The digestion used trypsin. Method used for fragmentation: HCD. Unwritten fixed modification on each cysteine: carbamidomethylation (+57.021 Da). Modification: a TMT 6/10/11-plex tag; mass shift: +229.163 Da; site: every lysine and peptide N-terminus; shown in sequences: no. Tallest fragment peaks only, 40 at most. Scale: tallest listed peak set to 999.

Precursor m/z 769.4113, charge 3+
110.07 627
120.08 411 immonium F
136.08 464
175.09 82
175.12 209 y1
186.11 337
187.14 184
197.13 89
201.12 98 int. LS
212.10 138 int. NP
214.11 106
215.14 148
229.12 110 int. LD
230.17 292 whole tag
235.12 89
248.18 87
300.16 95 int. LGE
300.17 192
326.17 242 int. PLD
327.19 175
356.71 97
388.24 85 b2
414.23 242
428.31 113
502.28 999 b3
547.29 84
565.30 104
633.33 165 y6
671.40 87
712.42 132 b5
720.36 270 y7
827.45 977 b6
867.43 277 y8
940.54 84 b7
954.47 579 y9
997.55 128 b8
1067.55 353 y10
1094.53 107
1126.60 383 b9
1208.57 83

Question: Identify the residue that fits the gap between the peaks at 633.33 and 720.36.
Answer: The spacing comes out at 87.03. That corresponds to serine (S), residue mass 87.03.

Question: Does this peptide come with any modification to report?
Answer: No, there is none to report.

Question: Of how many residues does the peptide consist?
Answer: It has 20 residues.

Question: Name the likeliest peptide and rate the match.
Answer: SANPLDLGEILSFSGQTATR - almost certain, 99%

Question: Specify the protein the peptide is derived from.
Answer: GRIP and coiled-coil domain containing 88 kDa (GCC88, Q9VGR1), residues 379 to 398 (not unique: other genes encoding it, 1).

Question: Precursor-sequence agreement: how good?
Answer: Referenced to the computed m/z of 769.4112, the error is +0.2 ppm.

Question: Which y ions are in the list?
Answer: y1, y6, y7, y8, y9 and y10.